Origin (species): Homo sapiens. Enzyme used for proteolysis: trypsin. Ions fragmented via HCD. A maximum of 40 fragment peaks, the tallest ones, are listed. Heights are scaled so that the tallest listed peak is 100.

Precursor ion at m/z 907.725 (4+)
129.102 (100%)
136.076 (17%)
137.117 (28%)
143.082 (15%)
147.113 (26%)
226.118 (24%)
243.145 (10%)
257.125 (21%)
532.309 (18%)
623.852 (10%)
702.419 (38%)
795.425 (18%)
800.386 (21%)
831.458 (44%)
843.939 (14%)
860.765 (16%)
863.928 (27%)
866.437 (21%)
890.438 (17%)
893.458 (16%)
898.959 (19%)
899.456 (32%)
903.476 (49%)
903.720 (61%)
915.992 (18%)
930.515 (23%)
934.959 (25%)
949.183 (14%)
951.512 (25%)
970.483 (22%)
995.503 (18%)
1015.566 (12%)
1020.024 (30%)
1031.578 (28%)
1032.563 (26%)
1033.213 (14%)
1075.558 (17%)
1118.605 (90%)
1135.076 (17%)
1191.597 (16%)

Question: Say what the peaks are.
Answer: 147.113: y1, 532.309: y5, 702.419: y7, 831.458: y8, 930.515: y9, 1031.578: y10, 1118.605: y11, 623.852: y12^2+, 795.425: y16^2+, 915.992: y19^2+, 951.512: y20^2+, 1015.566: y21^2+, 1032.563: y32^3+, 143.082: b2, 257.125: b3, 863.928: b17^2+, 899.456: b18^2+, 934.959: b19^2+, 970.483: b20^2+, 1020.024: b21^2+, 1191.597: b25^2+, 866.437: b27^3+, 1075.558: b33^3+, 129.102: y1-18, 890.438: b18-18^2+, 903.476: precursor-17^4+, 243.145: int. NK, 903.720: precursor-17^4+ iso1

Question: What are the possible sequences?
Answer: AANFENHSGKLGATAEKAAAVGTANKSTVEGIQASVK
Match probability: 0.99

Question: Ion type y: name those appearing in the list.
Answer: y1, y5, y7, y8, y9, y10, y11, y12, y16, y19, y20, y21 and y32.

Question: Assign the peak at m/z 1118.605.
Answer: m/z 1118.605 is labelled y11, which refers to the last 11 residues (STVEGIQASVK), charge 1+.

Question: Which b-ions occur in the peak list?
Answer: b2, b3, b17, b18, b19, b20, b21, b25, b27 and b33.